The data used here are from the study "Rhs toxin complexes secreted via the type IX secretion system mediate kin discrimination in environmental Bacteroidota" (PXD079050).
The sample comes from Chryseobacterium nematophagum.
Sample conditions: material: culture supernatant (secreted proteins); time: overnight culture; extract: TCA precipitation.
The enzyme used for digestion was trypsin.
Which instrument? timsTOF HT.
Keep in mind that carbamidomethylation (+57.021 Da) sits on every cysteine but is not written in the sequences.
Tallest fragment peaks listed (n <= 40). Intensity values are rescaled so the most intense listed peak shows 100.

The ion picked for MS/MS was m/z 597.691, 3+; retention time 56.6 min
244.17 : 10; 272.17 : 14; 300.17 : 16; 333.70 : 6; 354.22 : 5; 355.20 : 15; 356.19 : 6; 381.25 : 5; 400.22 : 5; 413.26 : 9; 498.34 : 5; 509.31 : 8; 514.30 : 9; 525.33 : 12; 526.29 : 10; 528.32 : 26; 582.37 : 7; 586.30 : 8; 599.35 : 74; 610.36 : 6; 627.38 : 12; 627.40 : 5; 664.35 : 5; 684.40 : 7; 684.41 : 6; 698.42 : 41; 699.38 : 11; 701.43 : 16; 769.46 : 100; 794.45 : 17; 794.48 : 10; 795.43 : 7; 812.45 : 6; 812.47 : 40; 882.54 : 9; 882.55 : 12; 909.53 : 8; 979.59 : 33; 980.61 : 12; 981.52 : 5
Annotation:
m/z 244.17: y2
m/z 272.17: a2
m/z 300.17: b2
m/z 354.22: y3-H2O
m/z 355.20: y3-NH3
m/z 381.25: internal PIAV
m/z 400.22: internal LTGQ
m/z 413.26: b3
m/z 509.31: internal PIAVAG
m/z 528.32: y5
m/z 599.35: y6
m/z 627.38: b5
m/z 684.41: b6
m/z 698.42: y7
m/z 769.46: y8
m/z 794.45: b7-H2O
m/z 794.48: y16-NH3²⁺
m/z 812.47: b7
m/z 882.54: y9
m/z 909.53: b8
m/z 979.59: y10
Peptide: WILLTGQPIAVAGVQPK
Confidence: 99%
Modified residues: none
Formula: C85H139N21O21
Theoretical neutral mass: 1790.0454 Da
Matched intensity: 75%
Cleavages seen: 11 of 16